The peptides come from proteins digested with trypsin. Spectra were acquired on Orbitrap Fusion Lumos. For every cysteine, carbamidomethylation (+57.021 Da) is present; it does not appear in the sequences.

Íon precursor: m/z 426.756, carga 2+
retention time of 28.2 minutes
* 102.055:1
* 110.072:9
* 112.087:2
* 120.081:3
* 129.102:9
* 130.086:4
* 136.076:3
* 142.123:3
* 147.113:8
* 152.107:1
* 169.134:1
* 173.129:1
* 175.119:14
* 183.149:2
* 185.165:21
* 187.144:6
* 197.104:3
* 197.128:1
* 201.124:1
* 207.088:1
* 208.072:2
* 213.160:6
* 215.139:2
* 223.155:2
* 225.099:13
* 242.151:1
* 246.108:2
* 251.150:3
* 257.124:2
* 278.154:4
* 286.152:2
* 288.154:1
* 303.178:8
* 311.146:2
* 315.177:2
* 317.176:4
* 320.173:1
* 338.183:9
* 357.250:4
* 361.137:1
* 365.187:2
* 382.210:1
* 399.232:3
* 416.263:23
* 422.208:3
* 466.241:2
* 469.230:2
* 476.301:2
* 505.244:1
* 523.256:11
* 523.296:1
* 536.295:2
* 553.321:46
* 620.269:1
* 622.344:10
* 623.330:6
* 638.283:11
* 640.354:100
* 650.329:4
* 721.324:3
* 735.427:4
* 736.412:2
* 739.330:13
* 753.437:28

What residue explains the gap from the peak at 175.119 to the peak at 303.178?
The observed gap, 128.059, agrees with the residue mass of glutamine (Q), 128.059.

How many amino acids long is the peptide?
Number of residues: 7.

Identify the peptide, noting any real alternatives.
VLSHIQR
Est. probability: 0.99

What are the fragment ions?
110.072 -> H immonium, 112.087 -> R-NH3 immonium, 173.129 -> int(LS-CO), 175.119 -> y1, 185.165 -> a2, 197.104 -> int(SH-CO), 201.124 -> int(LS), 207.088 -> int(SH-H2O), 213.160 -> b2, 223.155 -> int(HI-CO), 225.099 -> int(SH), 242.151 -> int(IQ), 251.150 -> int(HI), 286.152 -> y2-NH3, 303.178 -> y2, 320.173 -> int(LSH-H2O), 338.183 -> int(LSH), 399.232 -> y3-NH3, 416.263 -> y3, 466.241 -> int(SHIQ), 536.295 -> y4-NH3, 553.321 -> y4, 622.344 -> y5-H2O, 623.330 -> y5-NH3, 640.354 -> y5, 735.427 -> y6-H2O, 736.412 -> y6-NH3, 753.437 -> y6

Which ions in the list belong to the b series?
b2.